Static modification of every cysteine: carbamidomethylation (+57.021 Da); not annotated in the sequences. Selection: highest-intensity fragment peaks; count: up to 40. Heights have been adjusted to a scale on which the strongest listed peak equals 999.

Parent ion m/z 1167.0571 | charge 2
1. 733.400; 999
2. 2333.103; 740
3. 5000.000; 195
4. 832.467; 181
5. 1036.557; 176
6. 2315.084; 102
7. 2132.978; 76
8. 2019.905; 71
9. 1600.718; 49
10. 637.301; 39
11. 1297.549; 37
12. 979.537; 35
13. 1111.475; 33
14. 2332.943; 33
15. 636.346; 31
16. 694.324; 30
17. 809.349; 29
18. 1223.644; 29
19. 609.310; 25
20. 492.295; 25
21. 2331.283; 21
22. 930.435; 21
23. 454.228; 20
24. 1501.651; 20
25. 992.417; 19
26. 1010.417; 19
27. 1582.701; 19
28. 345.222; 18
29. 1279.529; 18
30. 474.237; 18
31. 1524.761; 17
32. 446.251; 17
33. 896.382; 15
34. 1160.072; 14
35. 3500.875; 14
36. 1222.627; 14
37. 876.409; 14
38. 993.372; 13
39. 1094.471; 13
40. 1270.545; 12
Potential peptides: {"SILCYGDSNTWGFVPGSFGIR": "99%"}
PTMs: only the fixed ones; Molecular formula: C106H153N27O31S; Precursor mass error: +2.1 ppm; Bonds covered: 16 of 20; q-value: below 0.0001; Precursor neutral mass: 2332.100 Da
Explained peaks: 345.222 [y3], 492.295 [y4], 636.346 [y6], 733.400 [y7], 832.467 [y8], 979.537 [y9], 1036.557 [y10], 1222.627 [y11], 1524.761 [y14], 930.435 [y17^2], 2019.905 [y18], 2132.978 [y19], 474.237 [b4], 637.301 [b5], 694.324 [b6], 809.349 [b7], 896.382 [b8], 1010.417 [b9], 1111.475 [b10], 1297.549 [b11], 1501.651 [b13], 1600.718 [b14], 992.417 [b9-H2O], 1279.529 [b11-H2O], 1582.701 [b14-H2O], 609.310 [a5], 2333.103 [p]

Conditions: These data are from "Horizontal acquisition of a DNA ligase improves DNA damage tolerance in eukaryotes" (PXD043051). In terms of species, the sample is from Adineta vaga. The sample was digested using trypsin. The experiment used timsTOF Pro as its mass spectrometer.